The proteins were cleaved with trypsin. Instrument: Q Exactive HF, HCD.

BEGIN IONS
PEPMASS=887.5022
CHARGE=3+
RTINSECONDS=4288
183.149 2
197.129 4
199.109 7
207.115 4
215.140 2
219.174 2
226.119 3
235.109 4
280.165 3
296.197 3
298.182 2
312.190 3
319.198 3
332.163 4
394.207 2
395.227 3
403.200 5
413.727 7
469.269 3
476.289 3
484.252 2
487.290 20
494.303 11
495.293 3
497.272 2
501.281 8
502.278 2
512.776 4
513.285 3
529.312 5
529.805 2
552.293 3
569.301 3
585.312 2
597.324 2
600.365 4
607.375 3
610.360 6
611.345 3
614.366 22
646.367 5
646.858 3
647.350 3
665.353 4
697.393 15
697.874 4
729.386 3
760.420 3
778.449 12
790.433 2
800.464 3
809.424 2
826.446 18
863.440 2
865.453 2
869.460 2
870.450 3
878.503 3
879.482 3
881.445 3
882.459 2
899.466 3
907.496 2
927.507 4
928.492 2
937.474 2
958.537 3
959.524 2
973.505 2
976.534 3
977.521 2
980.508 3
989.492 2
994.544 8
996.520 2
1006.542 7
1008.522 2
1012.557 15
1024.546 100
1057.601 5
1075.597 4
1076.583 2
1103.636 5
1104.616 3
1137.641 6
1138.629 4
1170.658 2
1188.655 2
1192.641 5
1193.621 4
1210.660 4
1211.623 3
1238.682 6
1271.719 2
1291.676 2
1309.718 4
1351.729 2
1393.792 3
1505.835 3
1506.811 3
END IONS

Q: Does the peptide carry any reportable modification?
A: None.

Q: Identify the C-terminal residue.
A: R (arginine).

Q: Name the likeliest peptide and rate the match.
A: SFPAPQGTLLPTVLTLPTPDLPQTR (very high, 99%)

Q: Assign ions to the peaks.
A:
- 1024.546: y9
- 614.366: y5
- 826.446: y7
- 1012.557: b10
- 501.281: y4
- 994.544: b10-H2O
- 199.109: PT internal
- 1006.542: y9-H2O
- 413.727: y7²⁺
- 1238.682: y11
- 610.360: PQGTLL internal
- 1137.641: y10
- 403.200: b4
- 1192.641: b12-H2O
- 207.115: a2
- 1309.718: b13
- 1210.660: b12
- 235.109: b2
- 927.507: y8
- 332.163: b3
- 197.129: TL-H2O internal
- 1193.621: b12-NH3
- 512.776: y9²⁺
- 899.466: b9
- 1506.811: b15-NH3
- 1505.835: b15-H2O
- 881.445: b9-H2O
- 226.119: PQ internal
- 729.386: y6
- 809.424: y7-NH3
- 484.252: y4-NH3
- 497.272: PQGTL internal
- 215.140: TL internal

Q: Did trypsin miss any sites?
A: None.

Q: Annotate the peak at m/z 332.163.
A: It is b3 at m/z 332.163: the first 3 residues (SFP), charge 1+.